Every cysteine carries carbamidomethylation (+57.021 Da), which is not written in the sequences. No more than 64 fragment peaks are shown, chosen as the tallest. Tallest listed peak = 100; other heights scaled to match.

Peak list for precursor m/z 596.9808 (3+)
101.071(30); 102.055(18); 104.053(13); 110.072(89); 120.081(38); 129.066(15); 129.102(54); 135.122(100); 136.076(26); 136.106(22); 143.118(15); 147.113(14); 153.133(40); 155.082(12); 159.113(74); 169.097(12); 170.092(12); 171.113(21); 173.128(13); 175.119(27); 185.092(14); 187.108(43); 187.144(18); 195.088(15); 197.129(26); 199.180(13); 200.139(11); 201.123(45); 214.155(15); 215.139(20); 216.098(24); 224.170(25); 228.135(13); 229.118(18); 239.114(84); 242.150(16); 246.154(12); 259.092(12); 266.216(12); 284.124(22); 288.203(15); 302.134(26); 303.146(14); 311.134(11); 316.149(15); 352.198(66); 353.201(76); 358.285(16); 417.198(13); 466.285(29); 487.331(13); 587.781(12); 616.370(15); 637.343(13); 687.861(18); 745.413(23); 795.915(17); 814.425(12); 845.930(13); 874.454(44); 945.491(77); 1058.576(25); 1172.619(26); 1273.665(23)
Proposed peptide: VSDLTTNLAEEEEK[Label:13C(6)]AK[Label:13C(6)]
ID confidence: confident, 99%
Modifications: a heavy SILAC label on K14 and a heavy SILAC label on K16
Chemical formula: C62[13C]12H125N19O31
Calculated mass: 1787.9191 Da
Precursor mass error: +0.8 ppm
Backbone bonds with an ion: 14 of 15
Organism: Mus musculus
Residues whose order the peaks leave open: V1-S2
Assigned peaks:
ion	m/z
y1-H2O	135.122
y8	945.491
a2	159.113
y7	874.454
b2	187.108
y1	153.133
y10	1172.619
b3	302.134
y2	224.170
y9	1058.576
y11	1273.665
y6	745.413
b3-H2O	284.124
y1-NH3	136.106
imm E	102.055
y12++	687.861
y3	358.285
internal SDL	316.149
y5	616.370
y11++	637.343
internal SDLT	417.198
y4	487.331
b2-H2O	169.097

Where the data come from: Species of origin: Mus musculus. Bone/cartilage: DTT/IAA, 4 M GuHCl, trypsin; plasma and cryomilled skin: urea/SDS extraction, methanol/chloroform precipitation, trypsin; C18 SPE. Nano-LC (50 cm EASY-Spray, 60 min gradient) on Orbitrap Fusion Lumos or Q Exactive HF. Sample details: treatment: pulsed SILAC heavy lysine diet. The peptides come from proteins digested with trypsin. Fragmentation mode: HCD.